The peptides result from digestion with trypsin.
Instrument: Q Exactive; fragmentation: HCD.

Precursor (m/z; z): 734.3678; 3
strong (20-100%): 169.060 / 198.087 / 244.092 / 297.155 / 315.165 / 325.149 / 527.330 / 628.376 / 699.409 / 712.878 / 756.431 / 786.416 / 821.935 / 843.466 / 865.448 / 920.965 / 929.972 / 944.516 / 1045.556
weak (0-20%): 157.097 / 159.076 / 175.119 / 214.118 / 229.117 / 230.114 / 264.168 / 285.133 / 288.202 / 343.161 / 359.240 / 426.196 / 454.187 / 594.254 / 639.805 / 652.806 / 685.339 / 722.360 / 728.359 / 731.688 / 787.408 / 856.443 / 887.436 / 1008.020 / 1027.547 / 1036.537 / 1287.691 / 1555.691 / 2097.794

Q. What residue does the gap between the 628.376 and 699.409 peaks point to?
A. The peaks are 71.033 apart, matching alanine (A) with residue mass 71.037.

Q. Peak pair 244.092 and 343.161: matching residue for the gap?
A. Spacing 99.069 -> valine (V), residue mass 99.068.

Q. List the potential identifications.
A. EGGVESAFHK[GG]TTSGATPAAIR
Reliability: 0.99

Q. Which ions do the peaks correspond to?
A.
| m/z | ion |
|---|---|
| 175.12 | y1 |
| 288.20 | y2 |
| 359.24 | y3 |
| 527.33 | y5 |
| 264.17 | y5++ |
| 628.38 | y6 |
| 699.41 | y7 |
| 756.43 | y8 |
| 843.47 | y9 |
| 944.52 | y10 |
| 1045.56 | y11 |
| 1287.69 | y12 |
| 712.88 | y13++ |
| 786.42 | y14++ |
| 821.94 | y15++ |
| 865.45 | y16++ |
| 929.97 | y17++ |
| 1008.02 | y19++ |
| 1036.54 | y20++ |
| 244.09 | b3 |
| 343.16 | b4 |
| 1027.55 | y11-H2O |
| 856.44 | y16-H2O++ |
| 920.97 | y17-H2O++ |
| 169.06 | b2-H2O |
| 325.15 | b4-H2O |
| 454.19 | b5-H2O |
| 1555.69 | b15-H2O |
| 159.08 | a2 |
| 315.17 | a4 |
| 728.36 | p-H2O+++ |
| 157.10 | internal GV |
| 214.12 | internal GGV |
| 229.12 | internal VE |
| 230.11 | internal GAT |
| 285.13 | internal FH |

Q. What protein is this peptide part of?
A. Macrophage-capping protein (Capg, Q99LB4), residues 118 to 138.

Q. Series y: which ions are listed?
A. y1, y2, y3, y5, y6, y7, y8, y9, y10, y11, y12, y13, y14, y15, y16, y17, y19 and y20.

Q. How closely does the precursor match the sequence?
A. By calculation the m/z is 734.3697, which means an error of -2.6 ppm.